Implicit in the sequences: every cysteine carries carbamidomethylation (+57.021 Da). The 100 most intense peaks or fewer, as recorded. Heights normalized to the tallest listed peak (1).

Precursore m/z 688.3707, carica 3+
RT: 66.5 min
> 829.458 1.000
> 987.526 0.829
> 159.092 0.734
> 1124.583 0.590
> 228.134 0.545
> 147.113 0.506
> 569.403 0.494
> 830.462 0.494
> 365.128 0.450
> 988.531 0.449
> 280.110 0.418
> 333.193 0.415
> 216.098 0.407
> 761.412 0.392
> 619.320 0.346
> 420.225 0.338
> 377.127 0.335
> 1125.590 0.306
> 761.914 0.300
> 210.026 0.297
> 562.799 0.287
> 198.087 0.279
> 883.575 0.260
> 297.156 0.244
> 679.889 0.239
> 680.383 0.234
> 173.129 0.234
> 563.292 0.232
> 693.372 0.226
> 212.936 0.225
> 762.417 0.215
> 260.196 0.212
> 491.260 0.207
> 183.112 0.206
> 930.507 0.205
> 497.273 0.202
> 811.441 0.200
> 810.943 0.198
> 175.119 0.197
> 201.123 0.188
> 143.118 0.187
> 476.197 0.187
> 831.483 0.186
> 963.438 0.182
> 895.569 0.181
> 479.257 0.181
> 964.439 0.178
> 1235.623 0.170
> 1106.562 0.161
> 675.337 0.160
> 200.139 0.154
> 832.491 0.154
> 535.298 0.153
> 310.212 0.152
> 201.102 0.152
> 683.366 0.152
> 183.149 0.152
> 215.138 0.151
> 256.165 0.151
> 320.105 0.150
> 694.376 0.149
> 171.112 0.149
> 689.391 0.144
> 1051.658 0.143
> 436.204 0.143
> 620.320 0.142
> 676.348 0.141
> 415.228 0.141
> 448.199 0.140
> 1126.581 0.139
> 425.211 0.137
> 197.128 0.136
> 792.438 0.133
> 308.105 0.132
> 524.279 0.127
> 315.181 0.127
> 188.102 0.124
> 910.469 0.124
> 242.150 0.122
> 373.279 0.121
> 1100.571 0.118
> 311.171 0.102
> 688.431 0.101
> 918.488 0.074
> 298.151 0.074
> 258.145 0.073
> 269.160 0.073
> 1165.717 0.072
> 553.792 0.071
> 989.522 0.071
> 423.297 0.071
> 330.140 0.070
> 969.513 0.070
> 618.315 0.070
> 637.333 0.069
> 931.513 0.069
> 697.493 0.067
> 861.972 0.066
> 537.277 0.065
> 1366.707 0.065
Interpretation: GGINTVGVLQHGTPLGAASWK (99%)
PTMs: none
Chemical formula: C92H147N27O27
Monoisotopic mass: 2062.0960 Da
Matched intensity: 58%
Taxon: Dreissena polymorpha
Measured neutral mass: 2062.090 Da
Residues the ladder does not order: G1-I3, N4-T5, G7-V8, L9-Q10, P14-L15, G16-A17
Fragment annotation: 147.113 is y1 | 333.193 is y2 | 420.225 is y3 | 491.260 is y4 | 619.320 is y6 | 829.458 is y8 | 415.228 is y8++ | 930.507 is y9 | 987.526 is y10 | 1124.583 is y11 | 562.799 is y11++ | 683.366 is y13++ | 761.412 is y15++ | 810.943 is y16++ | 918.488 is y18++ | 228.134 is b3 | 315.181 is y2-H2O | 969.513 is y10-H2O | 1106.562 is y11-H2O | 553.792 is y11-H2O++ | 1235.623 is y12-NH3 | 618.315 is y12-NH3++ | 425.211 is b5-H2O | 524.279 is b6-H2O | 200.139 is a3 | 143.118 is int(GI-CO) | 171.112 is int(GI) | 173.129 is int(TV-CO) | 183.112 is int(TV-H2O) | 188.102 is int(NT-CO) | 198.087 is int(NT-H2O) | 201.123 is int(TV) | 216.098 is int(NT) | 242.150 is int(LQ) | 256.165 is int(VGV) | 258.145 is int(TVG) | 497.273 is int(PLGAAS) | 159.092 is immonium W | 620.320 is y6 M+1 | 761.914 is y15++ M+1 | 762.417 is y15++ M+2 | 811.441 is y16++ M+1 | 830.462 is y8 M+1 | 931.513 is y9 M+1 | 988.531 is y10 M+1 | 1125.590 is y11 M+1

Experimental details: The sample under study is from Dreissena polymorpha. Protease used: trypsin. Mass spectrometer: Q Exactive HF.